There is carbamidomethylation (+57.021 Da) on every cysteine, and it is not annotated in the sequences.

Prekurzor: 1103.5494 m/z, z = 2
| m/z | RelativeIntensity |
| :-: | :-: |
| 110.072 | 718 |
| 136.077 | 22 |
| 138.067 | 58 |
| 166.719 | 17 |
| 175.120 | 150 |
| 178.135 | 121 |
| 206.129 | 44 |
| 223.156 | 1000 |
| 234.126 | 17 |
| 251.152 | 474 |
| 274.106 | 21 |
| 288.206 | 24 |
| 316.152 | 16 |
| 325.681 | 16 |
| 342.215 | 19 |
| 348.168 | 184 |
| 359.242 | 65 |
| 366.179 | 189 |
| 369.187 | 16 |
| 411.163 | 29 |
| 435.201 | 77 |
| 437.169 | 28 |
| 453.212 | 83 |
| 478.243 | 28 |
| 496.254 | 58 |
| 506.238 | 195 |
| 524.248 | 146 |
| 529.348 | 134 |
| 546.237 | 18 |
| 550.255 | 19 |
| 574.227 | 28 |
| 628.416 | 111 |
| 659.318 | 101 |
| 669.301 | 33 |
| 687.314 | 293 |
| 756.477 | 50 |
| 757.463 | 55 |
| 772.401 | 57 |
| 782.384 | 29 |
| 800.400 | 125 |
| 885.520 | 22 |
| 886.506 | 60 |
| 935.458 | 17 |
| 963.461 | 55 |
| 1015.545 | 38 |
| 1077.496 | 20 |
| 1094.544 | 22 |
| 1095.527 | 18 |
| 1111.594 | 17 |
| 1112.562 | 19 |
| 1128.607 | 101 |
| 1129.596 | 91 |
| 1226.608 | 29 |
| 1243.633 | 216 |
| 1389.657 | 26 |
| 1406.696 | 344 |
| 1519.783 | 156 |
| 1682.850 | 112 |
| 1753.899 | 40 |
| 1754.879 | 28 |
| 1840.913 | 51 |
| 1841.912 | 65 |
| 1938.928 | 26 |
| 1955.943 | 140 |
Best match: HIDSAYLYNNEEQ(+0.98)VGLAIR
Probability correct: 98%
Modified residues: deamidation on Q13; Precursor mass error: +6.4 ppm; Share of listed intensity explained: 90%; Bond coverage: 16 of 18; Protein: Aldo-keto reductase family 1 member C4 (AKR1C4, P17516); Location: 48-66; Precursor neutral mass: 2205.084 Da; Stretches of unproven order: H1-I2, G15-L16
Peak assignments: {"110.072": "immonium H", "136.077": "immonium Y", "175.120": "y1", "223.156": "a2", "251.152": "b2", "274.106": "internal DSA", "288.206": "y2", "316.152": "internal IDS", "342.215": "y3-NH3", "348.168": "b3-H2O", "359.242": "y3", "366.179": "b3", "435.201": "b4-H2O", "437.169": "internal DSAY", "453.212": "b4", "496.254": "a5", "506.238": "b5-H2O", "524.248": "b5", "529.348": "y5", "628.416": "y6", "659.318": "a6", "669.301": "b6-H2O", "687.314": "b6", "757.463": "y7", "772.401": "a7", "782.384": "b7-H2O", "800.400": "b7", "886.506": "y8", "963.461": "b8", "1015.545": "y9", "1077.496": "b9", "1094.544": "precursor-H2O^2", "1112.562": "y10-NH3", "1129.596": "y10", "1226.608": "y11-NH3", "1243.633": "y11", "1406.696": "y12", "1519.783": "y13", "1682.850": "y14", "1753.899": "y15", "1840.913": "y16", "1841.912": "y16 iso1", "1938.928": "y17-NH3", "1955.943": "y17"}

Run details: This one is from Homo sapiens. The sample: clinical group: histologically normal; time: adult; material: liver; extract: basic reversed-phase peptide fractionation; method: basic reversed-phase fractionation, LTQ Orbitrap Velos; fraction: 02. Protease: trypsin. Which fragmentation method? HCD.